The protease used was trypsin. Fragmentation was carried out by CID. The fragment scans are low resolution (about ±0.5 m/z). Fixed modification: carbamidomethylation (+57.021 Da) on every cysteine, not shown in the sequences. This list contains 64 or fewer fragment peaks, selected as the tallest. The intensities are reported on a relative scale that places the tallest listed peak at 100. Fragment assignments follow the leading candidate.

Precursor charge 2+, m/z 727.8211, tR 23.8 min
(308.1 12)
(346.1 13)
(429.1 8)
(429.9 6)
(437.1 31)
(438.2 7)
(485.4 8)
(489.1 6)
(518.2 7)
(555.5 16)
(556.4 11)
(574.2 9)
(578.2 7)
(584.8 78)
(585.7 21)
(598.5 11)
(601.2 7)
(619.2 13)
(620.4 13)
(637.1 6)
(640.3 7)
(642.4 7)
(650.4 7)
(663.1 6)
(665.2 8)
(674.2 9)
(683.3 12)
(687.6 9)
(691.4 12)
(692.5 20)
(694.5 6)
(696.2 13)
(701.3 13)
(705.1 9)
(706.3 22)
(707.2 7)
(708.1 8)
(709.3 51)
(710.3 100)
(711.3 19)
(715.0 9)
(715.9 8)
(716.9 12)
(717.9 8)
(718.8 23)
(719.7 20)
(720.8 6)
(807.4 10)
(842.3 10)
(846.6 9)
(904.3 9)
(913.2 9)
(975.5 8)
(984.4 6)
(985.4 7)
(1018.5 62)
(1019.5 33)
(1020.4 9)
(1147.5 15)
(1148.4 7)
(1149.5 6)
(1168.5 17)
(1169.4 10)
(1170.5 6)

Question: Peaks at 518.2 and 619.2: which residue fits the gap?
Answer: Observed difference: 101.0. Matching residue: threonine (T). Residue mass: 101.0.

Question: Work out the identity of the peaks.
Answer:
y4: 518.2
y5: 619.2
y6: 706.3
y7: 807.4
y9: 1018.5
y10: 1147.5
y10^2+: 574.2
b2: 308.1
b3: 437.1
y8-17: 904.3
p-18^2+: 718.8
b3 iso1: 438.2
y6 iso1: 707.2
y9 iso1: 1019.5
y10 iso1: 1148.4

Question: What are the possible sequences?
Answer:
- FCEPNTSTNQTR: 99%